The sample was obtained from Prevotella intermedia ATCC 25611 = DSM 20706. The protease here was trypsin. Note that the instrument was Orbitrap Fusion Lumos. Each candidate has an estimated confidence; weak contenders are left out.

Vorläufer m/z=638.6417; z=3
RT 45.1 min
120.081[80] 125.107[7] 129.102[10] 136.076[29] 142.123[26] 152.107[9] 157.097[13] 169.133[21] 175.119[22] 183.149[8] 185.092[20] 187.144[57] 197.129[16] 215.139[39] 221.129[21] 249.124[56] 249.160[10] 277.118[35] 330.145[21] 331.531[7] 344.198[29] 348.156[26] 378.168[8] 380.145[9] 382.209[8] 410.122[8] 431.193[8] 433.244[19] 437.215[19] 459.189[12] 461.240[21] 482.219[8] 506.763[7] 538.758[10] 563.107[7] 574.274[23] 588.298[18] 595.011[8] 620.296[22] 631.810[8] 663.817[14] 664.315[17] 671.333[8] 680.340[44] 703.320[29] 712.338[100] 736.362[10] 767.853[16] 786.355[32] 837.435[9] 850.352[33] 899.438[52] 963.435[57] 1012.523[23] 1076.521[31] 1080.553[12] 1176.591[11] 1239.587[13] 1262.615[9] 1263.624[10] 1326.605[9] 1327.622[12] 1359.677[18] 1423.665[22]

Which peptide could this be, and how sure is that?
- LTFEPSYILM[+15.9949]EHFDR, probability 99%

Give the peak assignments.
120.081 immonium F | 136.076 immonium Y | 157.097 internal PS-CO | 175.119 y1 | 185.092 internal PS | 187.144 a2 | 197.129 b2-H2O | 215.139 b2 | 221.129 internal TF-CO | 249.124 internal TF | 277.118 internal FE | 330.145 internal PSY-H2O | 344.198 b3-H2O | 348.156 internal PSY | 378.168 internal TFE | 437.215 y3 | 461.240 internal PSYI | 482.219 y7++ | 506.763 y8-CH4SO++ | 538.758 y8++ | 574.274 y4 | 588.298 b5 | 620.296 y9++ | 631.810 y10-CH4SO++ | 663.817 y10++ | 664.315 y10++ M+1 | 680.340 y11-CH4SO++ | 703.320 y5 | 712.338 y11++ | 767.853 y12-H2O++ | 786.355 y6-CH4SO | 850.352 y6 | 899.438 y7-CH4SO | 963.435 y7 | 1012.523 y8-CH4SO | 1076.521 y8 | 1239.587 y9 | 1262.615 y10-CH4SO | 1263.624 y10-CH4SO M+1 | 1326.605 y10 | 1359.677 y11-CH4SO | 1423.665 y11

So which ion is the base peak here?
Peak at m/z 712.338, assigned y11++: the last 11 residues (PSYILMEHFDR), charge 2+.

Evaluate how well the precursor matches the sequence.
The m/z calculates to 638.6416, so the error is +0.2 ppm.

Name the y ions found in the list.
y1, y3, y4, y5, y6, y7, y8, y9, y10 and y11.